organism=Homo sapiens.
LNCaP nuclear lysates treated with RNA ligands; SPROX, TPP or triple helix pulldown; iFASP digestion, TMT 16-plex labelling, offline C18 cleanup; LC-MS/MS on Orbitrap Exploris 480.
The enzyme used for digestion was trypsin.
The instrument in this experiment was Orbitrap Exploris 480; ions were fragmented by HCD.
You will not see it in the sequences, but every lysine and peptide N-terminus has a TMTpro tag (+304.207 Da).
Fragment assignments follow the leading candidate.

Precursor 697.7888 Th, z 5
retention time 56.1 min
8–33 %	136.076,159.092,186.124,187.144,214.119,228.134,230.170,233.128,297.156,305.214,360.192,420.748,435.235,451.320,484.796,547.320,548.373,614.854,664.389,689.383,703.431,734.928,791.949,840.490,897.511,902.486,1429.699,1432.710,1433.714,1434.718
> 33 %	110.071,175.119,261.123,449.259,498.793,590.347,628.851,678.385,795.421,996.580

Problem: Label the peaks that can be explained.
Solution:
175.119	y_1 +R
689.383	y_8(2+)
795.421	y_10(2+) +PD
902.486	y_12(2+) +TL
590.347	b_3 +GID
703.431	b_4 +I
840.490	b_5 +H
420.748	b_5(2+)
897.511	b_6 +G
449.259	b_6(2+)
996.580	b_7 +V
498.793	b_7(2+)
547.320	b_8(2+) +P
628.851	b_9(2+) +Y
678.385	b_10(2+) +V
734.928	b_11(2+) +I
791.949	b_12(2+) +N
186.124	int NV-28
214.119	int NV
228.134	int IN
233.128	int PY-28
261.123	int PY
360.192	int VPY
110.071	Imm-H
136.076	Imm-Y
305.214	whole tag

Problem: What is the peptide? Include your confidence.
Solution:
- GIDIHGVPYVINVTLPDEKQNYVHR (prob. 0.99)